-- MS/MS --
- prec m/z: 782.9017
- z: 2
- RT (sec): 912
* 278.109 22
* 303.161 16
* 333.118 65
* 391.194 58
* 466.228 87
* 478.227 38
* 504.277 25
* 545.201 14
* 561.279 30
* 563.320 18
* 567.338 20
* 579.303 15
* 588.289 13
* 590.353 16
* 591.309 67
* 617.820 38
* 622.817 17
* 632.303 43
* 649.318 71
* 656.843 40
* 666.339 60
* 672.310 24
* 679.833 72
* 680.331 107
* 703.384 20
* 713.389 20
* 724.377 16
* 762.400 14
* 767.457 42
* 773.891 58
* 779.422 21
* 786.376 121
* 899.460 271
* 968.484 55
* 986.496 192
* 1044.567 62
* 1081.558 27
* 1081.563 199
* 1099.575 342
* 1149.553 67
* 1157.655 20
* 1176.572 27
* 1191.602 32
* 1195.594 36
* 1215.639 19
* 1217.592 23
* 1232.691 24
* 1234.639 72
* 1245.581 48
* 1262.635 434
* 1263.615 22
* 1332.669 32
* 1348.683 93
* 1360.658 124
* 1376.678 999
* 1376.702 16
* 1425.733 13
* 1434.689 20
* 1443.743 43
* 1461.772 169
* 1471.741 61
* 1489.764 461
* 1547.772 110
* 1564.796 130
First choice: ANM[Oxidation]PDKIISLYNIG (0.99)
Elemental formula: C69H113N17O22S; Error: -5.0 ppm; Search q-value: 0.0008; Specificity: one end was not made by the enzyme; Stretches of unproven order: A1-M3, P4-D5, K6-I7
Fragment annotation: internal YN at 278.109 | y3 at 303.161 | b3 at 333.118 | internal LYN at 391.194 | y4 at 466.228 | internal SLYN at 478.227 | internal LYNI at 504.277 | b5 at 545.201 | y5 at 579.303 | b11-H2O 2+ at 622.817 | y6-NH3 at 649.318 | y6 at 666.339 | b12-H2O 2+ at 679.833 | b12-NH3 2+ at 680.331 | y7-NH3 at 762.400 | p-H2O 2+ at 773.891 | y7 at 779.422 | b7 at 786.376 | b8 at 899.460 | b9-H2O at 968.484 | b9 at 986.496 | b10-H2O at 1081.563 | b10 at 1099.575 | y11-NH3 at 1215.639 | y11 at 1232.691 | a11 at 1234.639 | b11 at 1262.635 | a12 at 1348.683 | b12 at 1376.678 | a13 at 1461.772 | b13-H2O at 1471.741 | b13 at 1489.764 | p at 1564.796

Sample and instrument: The proteins had been digested by trypsin. Acquisition: CID on timsTOF Pro.